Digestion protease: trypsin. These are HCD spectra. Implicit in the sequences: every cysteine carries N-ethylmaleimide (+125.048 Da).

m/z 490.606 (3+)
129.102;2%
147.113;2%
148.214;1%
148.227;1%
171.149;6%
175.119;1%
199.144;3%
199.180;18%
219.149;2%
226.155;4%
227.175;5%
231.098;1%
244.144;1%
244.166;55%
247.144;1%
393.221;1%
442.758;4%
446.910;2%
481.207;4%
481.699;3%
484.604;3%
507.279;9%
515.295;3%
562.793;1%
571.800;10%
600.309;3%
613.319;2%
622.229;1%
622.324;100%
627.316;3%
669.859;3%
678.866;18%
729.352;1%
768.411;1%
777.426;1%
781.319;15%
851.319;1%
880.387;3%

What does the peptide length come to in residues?
Length: 13 residues.

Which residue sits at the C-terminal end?
Arginine (R)

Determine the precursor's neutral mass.
Take the m/z, subtract 1.00728, multiply what remains by 3, and you get 1468.796 Da.

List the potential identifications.
IITEEVNRPGVSR
Confidence in the match: secure

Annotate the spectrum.
  175.119 y1+
  199.180 a2+
  227.175 b2+
  231.098 int. TE
  244.144 y2-H2O+
  393.221 y7++
  442.758 y8++
  484.604 prec-H2O+++
  507.279 y9++
  515.295 y5+
  562.793 y10-H2O++
  571.800 y10++
  613.319 y11-H2O++
  622.324 y11++
  669.859 y12-H2O++
  678.866 y12++
  768.411 y7-NH3+

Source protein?
Fatty acid synthase subunit alpha (RHTO0S_04e08944g, A0A061AYE7, Rhodotorula toruloides), residues 1579 to 1591 (other genes whose proteins hold it: 1).